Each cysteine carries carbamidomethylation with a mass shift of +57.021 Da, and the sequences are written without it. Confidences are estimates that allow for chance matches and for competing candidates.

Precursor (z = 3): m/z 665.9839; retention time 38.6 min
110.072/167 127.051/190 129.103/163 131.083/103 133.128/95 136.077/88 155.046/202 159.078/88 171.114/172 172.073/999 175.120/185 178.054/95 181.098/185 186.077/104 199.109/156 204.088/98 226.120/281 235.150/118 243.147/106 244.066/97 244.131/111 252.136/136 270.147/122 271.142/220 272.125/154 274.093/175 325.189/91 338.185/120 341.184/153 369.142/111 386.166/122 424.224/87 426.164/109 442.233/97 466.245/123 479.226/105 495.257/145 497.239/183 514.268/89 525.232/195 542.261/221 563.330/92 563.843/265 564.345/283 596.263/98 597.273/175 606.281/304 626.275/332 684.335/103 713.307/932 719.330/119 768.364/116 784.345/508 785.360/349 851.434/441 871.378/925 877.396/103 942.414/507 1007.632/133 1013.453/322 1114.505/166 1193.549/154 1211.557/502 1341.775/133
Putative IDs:
1. GNVDGVAATPTAASASCQYR (0.99)
Mods: only the fixed ones
Bonds covered: 16 of 19
Precursor neutral mass: 1994.930 Da
Order not shown by the fragments: G1-N2, G5-V6
Fragment annotation:
m/z 172.073: b2
m/z 713.307: y5
m/z 871.378: y7
m/z 784.345: y6
m/z 942.414: y8
m/z 1211.557: y11
m/z 626.275: y4
m/z 1013.453: y9
m/z 606.281: y11++
m/z 226.120: int AAT-H2O
m/z 542.261: b6
m/z 271.142: b3
m/z 155.046: b2-NH3
m/z 525.232: b6-NH3
m/z 175.120: y1
m/z 181.098: int TP-H2O
m/z 597.273: y11-H2O++
m/z 171.114: int VA
m/z 1114.505: y10
m/z 199.109: int TP
m/z 1193.549: y11-H2O
m/z 272.125: int VDG
m/z 341.184: int AATP
m/z 252.136: int ATP-H2O
m/z 466.245: y3
m/z 270.147: int ATP
m/z 386.166: b4
m/z 338.185: y2
m/z 719.330: y14-NH3++
m/z 768.364: b9-NH3
m/z 244.131: int AAT
m/z 369.142: b4-NH3
m/z 426.164: b5-NH3
m/z 243.147: a3
m/z 684.335: b8
m/z 131.083: int AS-CO
m/z 514.268: a6
m/z 136.077: imm(Y)
m/z 159.078: int AS

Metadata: Sampled organism(s): Homo sapiens. Experimental condition: extract: whole proteome; method: triplex SILAC (light/medium/heavy), basic reversed-phase fractionation, Q Exactive; silac mix: light DMSO, medium lenalidomide 1 uM, heavy lenalidomide 10 uM; fraction: 16. Proteolytic enzyme: trypsin. The method of fragmentation was HCD.